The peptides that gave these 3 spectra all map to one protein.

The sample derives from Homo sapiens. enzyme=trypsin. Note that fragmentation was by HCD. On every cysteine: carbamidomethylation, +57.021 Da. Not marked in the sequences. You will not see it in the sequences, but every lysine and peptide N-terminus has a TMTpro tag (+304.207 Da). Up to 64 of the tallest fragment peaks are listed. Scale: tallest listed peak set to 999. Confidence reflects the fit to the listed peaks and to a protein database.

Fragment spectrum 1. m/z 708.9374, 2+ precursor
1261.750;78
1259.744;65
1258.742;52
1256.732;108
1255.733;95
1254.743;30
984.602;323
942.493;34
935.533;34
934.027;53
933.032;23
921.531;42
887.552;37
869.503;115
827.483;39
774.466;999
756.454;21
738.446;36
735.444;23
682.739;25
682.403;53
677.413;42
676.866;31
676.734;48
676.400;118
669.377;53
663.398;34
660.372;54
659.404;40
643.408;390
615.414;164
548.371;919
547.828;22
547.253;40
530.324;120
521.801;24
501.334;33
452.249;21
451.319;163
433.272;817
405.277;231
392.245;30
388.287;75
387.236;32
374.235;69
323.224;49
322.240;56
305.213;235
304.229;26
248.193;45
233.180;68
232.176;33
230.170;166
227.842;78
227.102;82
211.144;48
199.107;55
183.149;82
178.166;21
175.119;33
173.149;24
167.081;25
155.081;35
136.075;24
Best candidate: QPIPEPK 0.99
Assignments:
183.149  int PI-CO
199.107  int PE-CO
211.144  int PI
227.102  int PE
305.213  whole tag
405.277  a1
433.272  b1
451.319  y1
530.324  b2
548.371  y2
615.414  a3
643.408  b3
659.404  y3-H2O
677.413  y3
756.454  y4-H2O
774.466  y4
869.503  b5
887.552  y5
984.602  y6

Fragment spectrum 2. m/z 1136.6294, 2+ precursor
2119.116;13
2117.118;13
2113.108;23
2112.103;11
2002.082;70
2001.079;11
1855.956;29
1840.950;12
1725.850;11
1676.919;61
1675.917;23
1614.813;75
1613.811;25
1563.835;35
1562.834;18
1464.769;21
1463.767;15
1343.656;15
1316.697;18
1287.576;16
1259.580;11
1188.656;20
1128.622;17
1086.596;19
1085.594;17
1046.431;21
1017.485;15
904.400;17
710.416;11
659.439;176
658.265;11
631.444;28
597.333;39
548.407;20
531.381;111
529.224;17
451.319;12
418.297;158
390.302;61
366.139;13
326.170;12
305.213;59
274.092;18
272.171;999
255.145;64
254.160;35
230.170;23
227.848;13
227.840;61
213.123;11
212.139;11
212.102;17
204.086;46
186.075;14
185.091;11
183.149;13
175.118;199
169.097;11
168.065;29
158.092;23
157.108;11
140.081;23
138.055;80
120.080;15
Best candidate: ILQPNTTDEFVIPLDPR 0.99
Assignments:
120.080  imm(F)
157.108  y1-H2O
158.092  y1-NH3
175.118  y1
212.102  int PN
254.160  y2-H2O
255.145  y2-NH3
272.171  y2
305.213  whole tag
326.170  int PLD
390.302  a1
418.297  b1
529.224  int PNTTD
531.381  b2
597.333  y5
631.444  a3
658.265  int PNTTDE
659.439  b3
710.416  y6
1085.594  y9
1086.596  y9 M+1
1316.697  b9
1463.767  b10
1464.769  b10 M+1
1562.834  b11
1613.811  y14
1675.917  b12
2001.079  b15

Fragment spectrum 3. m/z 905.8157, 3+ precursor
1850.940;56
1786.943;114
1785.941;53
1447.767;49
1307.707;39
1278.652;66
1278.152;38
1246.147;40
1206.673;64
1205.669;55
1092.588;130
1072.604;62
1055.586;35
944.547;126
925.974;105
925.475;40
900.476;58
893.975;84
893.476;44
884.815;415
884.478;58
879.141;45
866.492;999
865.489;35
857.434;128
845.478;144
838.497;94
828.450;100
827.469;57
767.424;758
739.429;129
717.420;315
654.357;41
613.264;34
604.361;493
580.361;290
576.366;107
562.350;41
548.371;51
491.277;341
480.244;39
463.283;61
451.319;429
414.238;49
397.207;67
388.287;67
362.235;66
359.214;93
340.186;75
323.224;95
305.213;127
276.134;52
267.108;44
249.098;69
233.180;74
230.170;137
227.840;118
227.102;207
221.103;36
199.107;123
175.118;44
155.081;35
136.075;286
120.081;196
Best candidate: GEIYVPELGM[Oxidation]SFQVQHEK 0.99
Assignments:
120.081  imm(F)
136.075  imm(Y)
199.107  int PE-CO
227.102  int PE
249.098  int HE-H2O
267.108  int HE
276.134  int FQ
305.213  whole tag
340.186  int PEL
359.214  y3²⁺
362.235  b1
397.207  int PELG
414.238  y4-H2O²⁺
451.319  y1
463.283  a2
491.277  b2
562.350  y2-H2O
576.366  a3
580.361  y2
604.361  b3
717.420  y3
739.429  a4
767.424  b4
827.469  y4-H2O
828.450  y4-NH3
838.497  a5
845.478  y4
866.492  b5
884.478  precursor-CH4SO³⁺
893.476  y13-CH4SO²⁺
893.975  y13-CH4SO²⁺ M+1
925.475  y13²⁺
944.547  y5
1055.586  y6-NH3
1072.604  y6
1092.588  b7
1205.669  b8
1206.673  b8 M+1
1785.941  y13-CH4SO

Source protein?
Midasin (MDN1, Q9NU22).